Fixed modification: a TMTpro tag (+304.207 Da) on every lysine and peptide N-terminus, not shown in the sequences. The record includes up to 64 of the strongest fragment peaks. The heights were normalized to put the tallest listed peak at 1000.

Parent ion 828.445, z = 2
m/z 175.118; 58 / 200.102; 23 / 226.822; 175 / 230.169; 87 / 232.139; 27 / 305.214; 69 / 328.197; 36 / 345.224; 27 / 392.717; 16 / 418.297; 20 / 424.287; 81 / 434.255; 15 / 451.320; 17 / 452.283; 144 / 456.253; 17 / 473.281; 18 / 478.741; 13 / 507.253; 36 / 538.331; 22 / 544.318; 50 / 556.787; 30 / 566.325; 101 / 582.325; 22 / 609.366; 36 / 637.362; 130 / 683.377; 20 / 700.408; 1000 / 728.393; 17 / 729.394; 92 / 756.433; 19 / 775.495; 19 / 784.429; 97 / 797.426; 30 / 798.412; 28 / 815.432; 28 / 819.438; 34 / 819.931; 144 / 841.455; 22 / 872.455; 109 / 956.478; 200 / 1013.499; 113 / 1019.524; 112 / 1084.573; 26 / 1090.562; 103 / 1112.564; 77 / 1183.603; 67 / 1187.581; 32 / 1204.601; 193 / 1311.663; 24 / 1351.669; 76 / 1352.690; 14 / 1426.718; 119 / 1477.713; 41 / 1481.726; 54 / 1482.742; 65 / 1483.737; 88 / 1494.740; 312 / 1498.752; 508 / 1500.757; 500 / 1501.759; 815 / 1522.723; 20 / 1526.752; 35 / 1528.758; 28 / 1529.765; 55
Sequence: FNAFGDGVAQLGR (99%)
Modifications: only the fixed ones | Elemental formula: C68[13C]7H115N19[15N]2O21 | Calculated mass: 1654.8752 Da | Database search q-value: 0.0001
Ions assigned: 175.118: y1, 232.139: y2, 345.224: y3, 473.281: y4, 544.318: y5, 700.408: y7, 815.432: y8, 872.455: y9, 1019.524: y10, 1090.562: y11, 1204.601: y12, 452.283: b1, 566.325: b2, 637.362: b3, 784.429: b4, 841.455: b5, 956.478: b6, 1013.499: b7, 1112.564: b8, 1183.603: b9, 1311.663: b10, 328.197: y3-17, 456.253: y4-17, 683.377: y7-17, 797.426: y8-18, 798.412: y8-17, 1187.581: y12-17, 424.287: a1, 538.331: a2, 609.366: a3, 756.433: a4, 1084.573: a8, 819.438: p-18(2+), 819.931: p-17(2+), 200.102: AQ internal, 305.214: intact tag

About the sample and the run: Digestion of the proteins employed trypsin. What were the spectra measured on? Orbitrap Fusion Lumos.